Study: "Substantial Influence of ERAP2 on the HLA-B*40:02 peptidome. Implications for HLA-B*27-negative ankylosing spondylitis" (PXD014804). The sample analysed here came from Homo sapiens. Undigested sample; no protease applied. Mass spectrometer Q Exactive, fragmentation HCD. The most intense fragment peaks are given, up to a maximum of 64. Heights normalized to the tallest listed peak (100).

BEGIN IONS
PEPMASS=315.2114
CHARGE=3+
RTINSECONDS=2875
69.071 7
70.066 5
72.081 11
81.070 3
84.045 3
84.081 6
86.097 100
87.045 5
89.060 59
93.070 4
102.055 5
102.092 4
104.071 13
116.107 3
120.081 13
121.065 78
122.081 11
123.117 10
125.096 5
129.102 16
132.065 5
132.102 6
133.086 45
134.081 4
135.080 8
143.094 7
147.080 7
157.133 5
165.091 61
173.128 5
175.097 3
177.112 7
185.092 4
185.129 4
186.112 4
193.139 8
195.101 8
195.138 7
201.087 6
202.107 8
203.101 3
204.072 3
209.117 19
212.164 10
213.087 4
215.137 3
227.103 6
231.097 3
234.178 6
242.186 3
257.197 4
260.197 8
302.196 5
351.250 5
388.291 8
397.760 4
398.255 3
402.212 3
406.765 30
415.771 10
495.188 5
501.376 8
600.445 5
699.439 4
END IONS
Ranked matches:
* LLDTLKKL, tentative, 60%
* IETVIKKL, doubtful, 30%
More than one peptide fits the precursor and some of the fragments.
Identified fragments under the best match: y1 (132.102) | y2 (260.197) | y3 (388.291) | y4 (501.376) | y7++ (415.771) | b7++ (406.765) | y2-H2O (242.186) | y6-H2O (699.439) | b7-H2O++ (397.760) | b7-NH3++ (398.255) | Imm-K-NH3 (84.081) | Imm-L/I (86.097)